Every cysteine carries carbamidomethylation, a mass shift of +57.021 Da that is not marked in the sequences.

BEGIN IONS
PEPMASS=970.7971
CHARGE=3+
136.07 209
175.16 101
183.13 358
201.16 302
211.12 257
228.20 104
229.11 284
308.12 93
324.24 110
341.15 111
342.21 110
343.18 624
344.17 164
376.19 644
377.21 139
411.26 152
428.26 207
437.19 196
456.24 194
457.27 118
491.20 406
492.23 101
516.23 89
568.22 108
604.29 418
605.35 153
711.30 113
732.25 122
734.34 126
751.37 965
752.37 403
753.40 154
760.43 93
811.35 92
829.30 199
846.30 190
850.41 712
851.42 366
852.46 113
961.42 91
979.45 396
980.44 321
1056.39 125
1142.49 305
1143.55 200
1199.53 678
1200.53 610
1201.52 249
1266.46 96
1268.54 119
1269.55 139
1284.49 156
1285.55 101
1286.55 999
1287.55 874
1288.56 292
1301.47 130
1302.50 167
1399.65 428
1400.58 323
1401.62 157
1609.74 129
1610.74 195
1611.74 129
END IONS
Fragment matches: 175.16 (y1 +R); 376.19 (y3 +SN); 491.20 (y4 +D); 604.29 (y5 +L); 751.37 (y6 +F); 850.41 (y7 +V); 979.45 (y8 +E); 1142.49 (y9 +Y); 1199.53 (y10 +G); 1286.55 (y11 +S); 1399.65 (y12 +I); 1609.74 (y14 +PI); 229.11 (b2 +DL); 343.18 (b3 +N); 456.24 (b4 +I); 1301.47 (b12); 734.34 (y6-NH3); 1269.55 (y11-NH3); 211.12 (b2-H2O); 711.30 (b7-NH3); 1302.50 (b24-H2O 2+); 201.16 (a2); 428.26 (a4); 961.42 (y8-H2O or y17-H2O 2+); 1268.54 (y11-H2O or b23 2+); 1284.49 (b12-NH3 or y23 2+); 136.07 (immonium Y); 377.21 (y3 isotope); 492.23 (y4 isotope); 605.35 (y5 isotope); 752.37 (y6 isotope); 851.42 (y7 isotope); 1143.55 (y9 isotope); 1200.53 (y10 isotope); 1287.55 (y11 isotope); 1400.58 (y12 isotope)
Hits:
  DLNINGTQDSNEPIISGYEVFLDSNR, high, 99%
Elemental formula: C124H192N34O47
Calculated monoisotopic mass: 2909.3679 Da
Mass error: +0.5 ppm
Cleavages seen: 15 of 25
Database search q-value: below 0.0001
Protein match: Cna B-type (Tery_3498, Q10YT6)
Residues: 135-160
Taxon: Trichodesmium erythraeum

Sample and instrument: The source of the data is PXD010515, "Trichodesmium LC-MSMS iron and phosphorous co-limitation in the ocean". The sample was sourced from Trichodesmium erythraeum IMS101. Digestion was done with trypsin. Recorded on Orbitrap Fusion. Expect fragment mass errors of up to 0.5 m/z.